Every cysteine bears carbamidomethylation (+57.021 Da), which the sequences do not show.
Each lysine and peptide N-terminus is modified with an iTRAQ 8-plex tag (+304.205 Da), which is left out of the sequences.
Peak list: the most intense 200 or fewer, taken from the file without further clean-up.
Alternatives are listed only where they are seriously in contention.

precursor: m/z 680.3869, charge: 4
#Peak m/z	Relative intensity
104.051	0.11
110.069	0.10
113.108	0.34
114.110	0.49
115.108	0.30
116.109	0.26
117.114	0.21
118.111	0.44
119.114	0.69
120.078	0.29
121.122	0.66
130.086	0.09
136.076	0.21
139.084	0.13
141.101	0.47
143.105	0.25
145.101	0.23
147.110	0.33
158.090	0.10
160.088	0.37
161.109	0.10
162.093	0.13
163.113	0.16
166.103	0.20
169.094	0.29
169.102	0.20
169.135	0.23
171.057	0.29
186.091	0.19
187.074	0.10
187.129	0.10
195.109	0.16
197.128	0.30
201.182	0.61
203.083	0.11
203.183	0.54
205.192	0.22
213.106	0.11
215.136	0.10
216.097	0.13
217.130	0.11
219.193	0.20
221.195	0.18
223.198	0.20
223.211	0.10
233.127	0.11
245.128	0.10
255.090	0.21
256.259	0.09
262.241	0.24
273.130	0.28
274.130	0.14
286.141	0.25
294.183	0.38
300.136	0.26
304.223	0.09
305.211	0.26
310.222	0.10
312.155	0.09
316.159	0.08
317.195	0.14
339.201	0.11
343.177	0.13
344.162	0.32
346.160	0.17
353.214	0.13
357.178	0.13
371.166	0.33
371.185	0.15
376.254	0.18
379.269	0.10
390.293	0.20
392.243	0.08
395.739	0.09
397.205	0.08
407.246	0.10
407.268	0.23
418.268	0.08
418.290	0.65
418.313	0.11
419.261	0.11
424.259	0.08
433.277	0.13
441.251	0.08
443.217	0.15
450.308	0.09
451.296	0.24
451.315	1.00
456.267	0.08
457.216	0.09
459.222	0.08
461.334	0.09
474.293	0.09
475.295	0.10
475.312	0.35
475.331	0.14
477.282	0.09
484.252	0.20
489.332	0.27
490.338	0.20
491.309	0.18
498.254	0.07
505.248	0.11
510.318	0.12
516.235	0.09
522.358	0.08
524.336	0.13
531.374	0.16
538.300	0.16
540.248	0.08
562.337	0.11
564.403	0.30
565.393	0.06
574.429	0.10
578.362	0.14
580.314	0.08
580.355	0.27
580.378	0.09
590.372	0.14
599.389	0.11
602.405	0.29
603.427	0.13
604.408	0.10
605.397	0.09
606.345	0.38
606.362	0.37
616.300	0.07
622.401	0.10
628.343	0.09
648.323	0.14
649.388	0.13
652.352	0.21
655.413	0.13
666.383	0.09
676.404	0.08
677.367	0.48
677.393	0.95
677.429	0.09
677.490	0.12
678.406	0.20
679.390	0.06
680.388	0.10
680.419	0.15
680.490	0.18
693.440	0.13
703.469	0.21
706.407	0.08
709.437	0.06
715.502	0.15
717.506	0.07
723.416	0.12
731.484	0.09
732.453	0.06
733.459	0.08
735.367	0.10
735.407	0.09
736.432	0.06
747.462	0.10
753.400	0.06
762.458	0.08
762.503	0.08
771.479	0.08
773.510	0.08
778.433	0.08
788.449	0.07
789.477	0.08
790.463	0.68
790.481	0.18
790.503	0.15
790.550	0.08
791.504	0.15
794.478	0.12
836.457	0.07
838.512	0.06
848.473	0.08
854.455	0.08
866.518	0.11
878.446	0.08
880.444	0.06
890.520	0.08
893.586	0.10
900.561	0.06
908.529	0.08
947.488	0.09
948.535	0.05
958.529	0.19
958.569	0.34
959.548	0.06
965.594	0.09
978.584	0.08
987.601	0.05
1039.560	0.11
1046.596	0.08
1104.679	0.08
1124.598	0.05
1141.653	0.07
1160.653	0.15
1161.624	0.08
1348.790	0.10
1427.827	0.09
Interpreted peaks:
451.315 y1+
677.393 b4+
119.114 tag reporter
121.122 tag reporter
418.290 b1+
114.110 tag reporter
118.111 tag reporter
606.362 b3+
475.312 b2+
113.108 tag reporter
958.569 b7+
115.108 tag reporter
580.355 y2+
305.211 intact tag
300.136 internal PAM
116.109 tag reporter
117.114 tag reporter
390.293 a1+
790.481 b5+
538.300 internal PPVIM
1160.653 b9+
578.362 a3+
353.214 internal AIPA
693.440 y3+
723.416 y10++
794.478 y4+
562.337 y2-H2O+
104.051 immonium M
1039.560 y6+
680.388 p++++
1348.790 y9+
1427.827 y10-H2O+
666.383 y9-NH3++
441.251 internal PVIM
676.404 y3-NH3+
890.520 y5-H2O+
908.529 y5+
Candidate peptides:
1) IGMAIPAMAIPPVIMNTLEK	almost certain, 99%
Mods: only the fixed ones
Molecular formula: C109[13C]14H212N28[15N]2O31S3
Precursor mass error: -11.8 ppm
Explained intensity: 30%
Bonds covered: 15 of 19
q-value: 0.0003
Source protein: Sideroflexin-3 (Sfxn3, Q91V61)
Organism: Mus musculus
Order not shown by the fragments: P6-A7, M8-A9, P12-I14

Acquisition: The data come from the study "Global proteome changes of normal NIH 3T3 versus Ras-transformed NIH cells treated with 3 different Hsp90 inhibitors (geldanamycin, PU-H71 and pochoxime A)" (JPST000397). The sample analysed here came from Mus musculus. Sample conditions: material: cultured fibroblast cells; time: 24 h treatment; medium: DMEM with 10% fetal bovine serum; mixed in run: normal NIH-3T3 and Ras-transformed NIH-3T3 cells treated with vehicle (DMSO), geldanamycin, PU-H71 or pochoxime A. The peptides come from proteins digested with trypsin. Data acquired on TripleTOF 5600.